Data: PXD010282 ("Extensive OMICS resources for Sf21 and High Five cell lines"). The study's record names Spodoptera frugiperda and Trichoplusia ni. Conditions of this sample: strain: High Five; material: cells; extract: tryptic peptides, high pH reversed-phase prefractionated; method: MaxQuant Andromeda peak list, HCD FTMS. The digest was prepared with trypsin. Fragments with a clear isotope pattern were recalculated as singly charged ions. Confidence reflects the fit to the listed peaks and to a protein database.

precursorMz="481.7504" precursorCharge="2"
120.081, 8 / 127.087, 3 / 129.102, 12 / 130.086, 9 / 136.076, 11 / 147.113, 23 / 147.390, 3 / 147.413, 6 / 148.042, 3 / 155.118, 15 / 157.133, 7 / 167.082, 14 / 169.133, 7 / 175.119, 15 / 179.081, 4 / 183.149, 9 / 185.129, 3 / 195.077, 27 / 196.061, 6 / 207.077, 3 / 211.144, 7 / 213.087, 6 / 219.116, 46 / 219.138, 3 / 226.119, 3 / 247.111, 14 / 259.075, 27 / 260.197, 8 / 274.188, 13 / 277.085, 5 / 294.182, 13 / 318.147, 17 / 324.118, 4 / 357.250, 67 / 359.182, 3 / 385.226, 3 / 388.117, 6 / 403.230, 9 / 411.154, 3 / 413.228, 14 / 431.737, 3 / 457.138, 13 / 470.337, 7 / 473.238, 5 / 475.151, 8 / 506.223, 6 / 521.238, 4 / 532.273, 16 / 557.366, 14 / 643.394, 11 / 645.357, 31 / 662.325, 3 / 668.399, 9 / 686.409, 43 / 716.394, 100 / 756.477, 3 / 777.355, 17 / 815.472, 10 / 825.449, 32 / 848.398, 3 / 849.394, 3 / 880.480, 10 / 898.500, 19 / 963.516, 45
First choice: M[Oxidation]VALEEVR, confident, 98%
Matched intensity: 30%
Cleavages seen: 6 of 7
Precursor neutral mass: 961.486 Da
Interpreted peaks:
120.081, 8 [?] / 127.087, 3 [?] / 129.102, 12 [?] / 130.086, 9 [?] / 136.076, 11 [?] / 147.113, 23 [?] / 147.390, 3 [?] / 147.413, 6 [?] / 148.042, 3 [?] / 155.118, 15 [?] / 157.133, 7 [?] / 167.082, 14 [?] / 169.133, 7 [?] / 175.119, 15 [y1] / 179.081, 4 [?] / 183.149, 9 [?] / 185.129, 3 [?] / 195.077, 27 [?] / 196.061, 6 [?] / 207.077, 3 [?] / 211.144, 7 [?] / 213.087, 6 [?] / 219.116, 46 [a2] / 219.138, 3 [?] / 226.119, 3 [?] / 247.111, 14 [b2] / 259.075, 27 [?] / 260.197, 8 [?] / 274.188, 13 [y2] / 277.085, 5 [?] / 294.182, 13 [?] / 318.147, 17 [b3] / 324.118, 4 [?] / 357.250, 67 [?] / 359.182, 3 [?] / 385.226, 3 [?] / 388.117, 6 [?] / 403.230, 9 [y3] / 411.154, 3 [?] / 413.228, 14 [?] / 431.737, 3 [?] / 457.138, 13 [?] / 470.337, 7 [?] / 473.238, 5 [prec-NH3 2+] / 475.151, 8 [?] / 506.223, 6 [?] / 521.238, 4 [?] / 532.273, 16 [y4] / 557.366, 14 [?] / 643.394, 11 [?] / 645.357, 31 [y5] / 662.325, 3 [?] / 668.399, 9 [?] / 686.409, 43 [?] / 716.394, 100 [y6] / 756.477, 3 [?] / 777.355, 17 [?] / 815.472, 10 [?] / 825.449, 32 [?] / 848.398, 3 [?] / 849.394, 3 [?] / 880.480, 10 [?] / 898.500, 19 [?] / 963.516, 45 [?]
Looks chimeric with: EM[Oxidation]ESLPLK/2 at m/z 481.75, with y1 147.113, y2 260.197, b2 277.085, y3 357.250, y4 470.337, y5 557.366, y6 686.409